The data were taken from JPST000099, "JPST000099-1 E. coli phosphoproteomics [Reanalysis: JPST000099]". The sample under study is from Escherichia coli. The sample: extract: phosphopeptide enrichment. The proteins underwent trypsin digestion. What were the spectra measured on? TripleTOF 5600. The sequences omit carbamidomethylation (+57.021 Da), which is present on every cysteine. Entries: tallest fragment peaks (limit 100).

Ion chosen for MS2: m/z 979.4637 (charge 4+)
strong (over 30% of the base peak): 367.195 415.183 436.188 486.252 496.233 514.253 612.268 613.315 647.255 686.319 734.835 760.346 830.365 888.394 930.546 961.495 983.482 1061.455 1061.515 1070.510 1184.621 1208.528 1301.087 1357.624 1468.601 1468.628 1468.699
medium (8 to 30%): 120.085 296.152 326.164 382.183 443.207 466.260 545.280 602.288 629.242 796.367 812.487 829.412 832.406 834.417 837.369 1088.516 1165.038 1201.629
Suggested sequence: TGEETELQLSLLGSQDEIAEVGFPYFGGDGTEHFNK
Est. probability: 90%
Next best: nothing close
PTMs: none
Molecular formula: C173H256N42O62
Precursor mass error: +2.2 ppm
Intensity explained: 43%
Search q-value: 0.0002
Protein match: Respiratory nitrate reductase 1 alpha chain (narG, P09152)
Position in protein: 410-445
Taxon: Escherichia coli
Precursor neutral mass: 3913.826 Da
Order taken from the database: T1-E6, L9-S10, G13-Q15, D16-F23, P24-Y25, G27-D29, G30-E32, H33-K36
Interpreted peaks:
545.280 → y4+
832.406 → y7+
1061.455 → y10+
1208.528 → y11+
1468.628 → y13+
734.835 → y13++
1165.038 → y21++
1301.087 → y24++
1357.624 → y25++
647.255 → b6+
760.346 → b7+
888.394 → b8+
1088.516 → b10+
629.242 → b6-H2O+
983.482 → b9-H2O+
1070.510 → b10-H2O+